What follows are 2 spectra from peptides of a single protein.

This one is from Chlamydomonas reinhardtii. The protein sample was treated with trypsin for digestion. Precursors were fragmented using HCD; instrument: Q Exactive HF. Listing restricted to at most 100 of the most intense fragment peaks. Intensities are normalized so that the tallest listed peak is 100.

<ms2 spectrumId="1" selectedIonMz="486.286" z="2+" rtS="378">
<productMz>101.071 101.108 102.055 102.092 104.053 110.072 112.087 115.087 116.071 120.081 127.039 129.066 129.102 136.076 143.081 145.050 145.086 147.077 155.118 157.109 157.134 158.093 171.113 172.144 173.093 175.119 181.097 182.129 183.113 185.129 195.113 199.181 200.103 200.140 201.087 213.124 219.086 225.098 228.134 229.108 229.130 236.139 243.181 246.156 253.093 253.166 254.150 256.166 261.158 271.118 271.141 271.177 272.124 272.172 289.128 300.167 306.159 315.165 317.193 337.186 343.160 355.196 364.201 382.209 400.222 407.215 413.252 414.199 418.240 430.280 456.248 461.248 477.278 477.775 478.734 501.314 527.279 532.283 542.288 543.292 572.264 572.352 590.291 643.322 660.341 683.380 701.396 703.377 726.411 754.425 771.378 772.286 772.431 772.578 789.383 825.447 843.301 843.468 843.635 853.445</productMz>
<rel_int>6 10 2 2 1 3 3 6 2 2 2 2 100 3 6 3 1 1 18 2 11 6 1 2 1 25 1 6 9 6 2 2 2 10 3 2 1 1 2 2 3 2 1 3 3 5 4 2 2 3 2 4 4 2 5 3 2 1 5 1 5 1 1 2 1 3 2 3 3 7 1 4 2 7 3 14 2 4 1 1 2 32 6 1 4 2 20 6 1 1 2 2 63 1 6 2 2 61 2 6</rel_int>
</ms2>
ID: KAAEAALAAR
Estimated confidence: high
Runners-up: none
Peak assignments: 101.108 a1, 102.055 immonium E, 112.087 immonium R-NH3, 115.087 internal-AA-CO, 143.081 internal-AA, 157.109 y1-H2O, 157.134 internal-AL-CO, 158.093 y1-NH3, 172.144 a2, 173.093 internal-AE-CO, 175.119 y1, 182.129 b2-H2O, 183.113 b2-NH3, 185.129 internal-AL, 200.140 b2, 201.087 internal-AE, 229.130 y2-NH3, 243.181 a3, 246.156 y2, 253.166 b3-H2O, 254.150 b3-NH3, 256.166 internal-AAL, 271.177 b3, 272.124 internal-AAE, 300.167 y3-NH3, 317.193 y3, 343.160 internal-AAEA, 355.196 b8-NH3 2+, 382.209 b4-H2O, 400.222 b4, 413.252 y4-NH3, 430.280 y4, 477.278 precursor-H2O 2+, 477.775 precursor-NH3 2+, 501.314 y5, 572.352 y6, 683.380 y7-H2O, 701.396 y7, 726.411 b8, 754.425 y8-H2O, 772.431 y8, 843.468 y9

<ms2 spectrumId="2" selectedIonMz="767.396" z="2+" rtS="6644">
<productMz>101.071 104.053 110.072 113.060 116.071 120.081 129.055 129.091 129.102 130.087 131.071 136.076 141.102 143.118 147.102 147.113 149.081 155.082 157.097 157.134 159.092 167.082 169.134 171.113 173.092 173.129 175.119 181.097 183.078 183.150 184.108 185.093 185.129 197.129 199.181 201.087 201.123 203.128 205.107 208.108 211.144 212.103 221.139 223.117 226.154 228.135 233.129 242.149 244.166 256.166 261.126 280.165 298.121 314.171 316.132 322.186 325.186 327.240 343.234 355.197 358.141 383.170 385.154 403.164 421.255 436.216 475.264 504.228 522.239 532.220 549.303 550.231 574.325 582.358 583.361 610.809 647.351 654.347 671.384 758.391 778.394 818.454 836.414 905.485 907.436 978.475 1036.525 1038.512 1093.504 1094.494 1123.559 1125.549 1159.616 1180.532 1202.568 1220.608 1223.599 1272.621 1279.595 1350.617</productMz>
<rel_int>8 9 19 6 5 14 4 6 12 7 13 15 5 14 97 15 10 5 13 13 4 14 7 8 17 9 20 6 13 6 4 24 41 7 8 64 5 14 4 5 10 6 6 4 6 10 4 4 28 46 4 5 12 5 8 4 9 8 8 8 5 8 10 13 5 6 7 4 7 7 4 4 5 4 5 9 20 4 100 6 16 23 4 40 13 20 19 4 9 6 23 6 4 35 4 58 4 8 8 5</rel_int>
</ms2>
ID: EALPSMSFPVSAAAR
Estimated confidence: fairly high
Runners-up: none
Peak assignments: 104.053 immonium M, 120.081 immonium F, 173.092 a2, 175.119 y1, 183.078 b2-H2O, 201.087 b2, 298.121 internal-PSM-H2O, 314.171 b3, 316.132 internal-PSM, 355.197 internal-PVSA, 403.164 internal-PSMS, 475.264 y5, 550.231 internal-PSMSF, 610.809 y12 2+, 671.384 y7, 758.391 precursor-H2O 2+, 818.454 y8, 905.485 y9, 1036.525 y10, 1123.559 y11, 1220.608 y12
Apparently also in the isolation window: LAAVSDAEMPEVFR [z=2] - 185.129 b2, 256.166 b3, 322.186 y2, 421.255 y3, 647.351 y5, 778.394 y6, 907.436 y7, 978.475 y8, 1093.504 y9, 1180.532 y10, 1279.595 y11

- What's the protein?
  AAA+ ATPase domain-containing protein (CHLRE_17g747247v5, A0A2K3CS49).